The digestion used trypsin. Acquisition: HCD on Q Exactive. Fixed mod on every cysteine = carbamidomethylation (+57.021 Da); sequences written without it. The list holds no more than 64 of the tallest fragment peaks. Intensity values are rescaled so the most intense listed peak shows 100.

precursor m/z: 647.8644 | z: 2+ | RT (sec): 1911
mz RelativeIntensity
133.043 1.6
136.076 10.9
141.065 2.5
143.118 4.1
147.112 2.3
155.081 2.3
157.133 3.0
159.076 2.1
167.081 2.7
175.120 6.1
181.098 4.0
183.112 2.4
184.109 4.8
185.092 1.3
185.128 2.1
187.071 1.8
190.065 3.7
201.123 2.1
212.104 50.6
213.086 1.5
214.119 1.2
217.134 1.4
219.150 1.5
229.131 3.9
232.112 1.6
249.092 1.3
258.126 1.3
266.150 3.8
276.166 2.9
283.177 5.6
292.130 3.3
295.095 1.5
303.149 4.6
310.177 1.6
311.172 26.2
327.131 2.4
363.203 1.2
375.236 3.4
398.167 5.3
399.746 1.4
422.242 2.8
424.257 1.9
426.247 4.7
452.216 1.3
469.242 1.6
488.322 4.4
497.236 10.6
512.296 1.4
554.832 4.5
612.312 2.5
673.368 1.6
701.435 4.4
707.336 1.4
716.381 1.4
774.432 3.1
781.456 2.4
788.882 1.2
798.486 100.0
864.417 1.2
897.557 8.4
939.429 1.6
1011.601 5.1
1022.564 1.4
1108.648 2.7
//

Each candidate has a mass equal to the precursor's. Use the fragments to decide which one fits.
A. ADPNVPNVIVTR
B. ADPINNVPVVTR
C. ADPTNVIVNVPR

The answer is A, ADPNVPNVIVTR. Looking at matched b and y ions, we get 14 for A, 7 for B and 5 for C.

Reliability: secure
Assigned peaks: 175.120 (y1 +R); 276.166 (y2 +T); 375.236 (y3 +V); 488.322 (y4 +I); 701.435 (y6 +NV); 798.486 (y7 +P); 399.746 (y7^2); 897.557 (y8 +V); 1011.601 (y9 +N); 1108.648 (y10 +P); 554.832 (y10^2); 187.071 (b2 +AD); 398.167 (b4 +PN); 497.236 (b5 +V); 781.456 (y7-17); 159.076 (a2); 469.242 (a5); 183.112 (internal-VT-18); 184.109 (internal-PN-28); 185.092 (internal-DP-28); 201.123 (internal-VT); 212.104 (internal-PN); 213.086 (internal-DP); 214.119 (internal-NV); 311.172 (internal-PNV); 327.131 (internal-DPN); 424.257 (internal-PNVI)